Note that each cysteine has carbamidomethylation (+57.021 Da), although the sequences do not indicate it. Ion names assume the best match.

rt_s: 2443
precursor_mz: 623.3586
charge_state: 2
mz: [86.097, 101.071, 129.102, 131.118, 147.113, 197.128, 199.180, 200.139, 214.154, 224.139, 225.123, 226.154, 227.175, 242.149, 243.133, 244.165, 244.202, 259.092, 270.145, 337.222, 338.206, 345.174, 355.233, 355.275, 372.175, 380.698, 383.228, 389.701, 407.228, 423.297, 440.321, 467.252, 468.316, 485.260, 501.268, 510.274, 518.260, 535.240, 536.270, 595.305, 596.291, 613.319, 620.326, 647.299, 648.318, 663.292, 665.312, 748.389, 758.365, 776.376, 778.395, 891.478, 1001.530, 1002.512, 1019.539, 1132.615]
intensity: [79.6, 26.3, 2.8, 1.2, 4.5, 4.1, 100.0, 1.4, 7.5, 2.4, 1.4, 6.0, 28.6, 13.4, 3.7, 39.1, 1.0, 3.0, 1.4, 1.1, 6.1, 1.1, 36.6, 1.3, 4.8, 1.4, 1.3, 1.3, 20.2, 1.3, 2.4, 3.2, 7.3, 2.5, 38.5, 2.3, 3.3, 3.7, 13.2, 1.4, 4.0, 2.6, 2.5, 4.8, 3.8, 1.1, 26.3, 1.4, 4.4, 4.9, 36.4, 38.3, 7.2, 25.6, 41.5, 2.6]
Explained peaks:
* 147.113 = y1 +K
* 244.165 = y2 +P
* 407.228 = y3 +Y
* 536.270 = y4 +E
* 665.312 = y5 +E
* 778.395 = y6 +L
* 389.701 = y6^2
* 891.478 = y7 +L
* 1019.539 = y8 +Q
* 510.274 = y8^2
* 1132.615 = y9 +I
* 227.175 = b2 +LI
* 355.233 = b3 +Q
* 468.316 = b4 +L
* 129.102 = y1-18
* 226.154 = y2-18
* 518.260 = y4-18
* 647.299 = y5-18
* 380.698 = y6-18^2
* 1001.530 = y8-18
* 1002.512 = y8-17
* 501.268 = y8-18^2
* 337.222 = b3-18
* 338.206 = b3-17
* 199.180 = a2
* 440.321 = a4
* 214.154 = IQ-28 internal
* 225.123 = LE-18 internal
* 242.149 = IQ internal
* 243.133 = LE internal
* 259.092 = EE internal
* 372.175 = LEE internal
* 485.260 = LLEE internal
* 535.240 = LEEY internal
* 86.097 = imm L/I
* 101.071 = imm Q
Sequence: LIQLLEEYPK (medium, 65%); else LIQLIEEYPK (very low, 35%)
Precursor neutral mass: 1244.703 Da

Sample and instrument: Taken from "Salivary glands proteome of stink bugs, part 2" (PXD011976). In terms of species, the sample is from Nezara viridula. Recorded for this sample: material: salivary glands; sex and stage: mature female; extract: soluble protein extract, trypsin digest. Digest: trypsin. The instrument in this experiment was Q Exactive Plus.